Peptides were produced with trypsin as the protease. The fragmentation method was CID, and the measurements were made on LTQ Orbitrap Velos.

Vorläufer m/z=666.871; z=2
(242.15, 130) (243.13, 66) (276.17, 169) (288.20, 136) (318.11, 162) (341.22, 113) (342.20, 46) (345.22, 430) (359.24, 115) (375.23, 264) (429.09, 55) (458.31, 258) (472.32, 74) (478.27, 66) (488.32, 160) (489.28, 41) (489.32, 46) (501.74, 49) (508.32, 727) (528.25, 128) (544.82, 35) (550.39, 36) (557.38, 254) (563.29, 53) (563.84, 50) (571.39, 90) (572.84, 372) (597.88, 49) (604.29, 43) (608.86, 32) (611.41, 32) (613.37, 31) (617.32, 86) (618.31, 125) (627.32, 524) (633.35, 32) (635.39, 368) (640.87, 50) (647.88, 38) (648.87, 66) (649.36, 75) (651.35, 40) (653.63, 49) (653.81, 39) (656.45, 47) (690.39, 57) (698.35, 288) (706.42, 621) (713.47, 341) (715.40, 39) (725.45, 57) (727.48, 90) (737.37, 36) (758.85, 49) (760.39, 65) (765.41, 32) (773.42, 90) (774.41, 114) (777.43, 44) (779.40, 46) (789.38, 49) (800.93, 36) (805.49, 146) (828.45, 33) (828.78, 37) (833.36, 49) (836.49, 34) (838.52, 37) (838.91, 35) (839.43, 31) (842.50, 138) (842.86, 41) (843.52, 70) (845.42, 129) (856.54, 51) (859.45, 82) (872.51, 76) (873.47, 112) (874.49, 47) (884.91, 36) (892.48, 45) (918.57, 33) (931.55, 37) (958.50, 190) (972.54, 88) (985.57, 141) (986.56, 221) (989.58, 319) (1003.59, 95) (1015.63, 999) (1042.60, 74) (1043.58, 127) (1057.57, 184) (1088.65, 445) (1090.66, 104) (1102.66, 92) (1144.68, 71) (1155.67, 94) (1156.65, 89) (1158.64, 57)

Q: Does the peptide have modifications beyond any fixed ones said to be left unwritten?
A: No modification to report.

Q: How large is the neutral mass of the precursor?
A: A neutral mass of 1331.727 Da follows from (m/z − 1.00728) × 2.

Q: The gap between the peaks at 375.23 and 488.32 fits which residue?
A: The gap is 113.09, which matches leucine or isoleucine (L/I), residue mass 113.08.

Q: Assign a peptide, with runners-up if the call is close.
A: GMEPLVAFLVTR, 0.99

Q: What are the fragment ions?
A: y2 (276.17), b3 (318.11), y3 (375.23), y4 (488.32), y9(2+) (508.32), b5 (528.25), y10-H2O(2+) (563.84), y10(2+) (572.84), b6 (627.32), y5 (635.39), b7 (698.35), y6 (706.42), y7 (805.49), b8 (845.42), y8 (918.57), b9 (958.50), y9 (1015.63), b10 (1057.57), y10 (1144.68)

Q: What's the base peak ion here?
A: Ion: y9. m/z: 1015.63. Corresponds to the last 9 residues (PLVAFLVTR), charge 1+.

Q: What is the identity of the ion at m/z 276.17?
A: Assignment for m/z 276.17: y2, i.e. the last 2 residues (TR), charge 1+.

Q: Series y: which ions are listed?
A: y2, y3, y4, y5, y6, y7, y8, y9 and y10.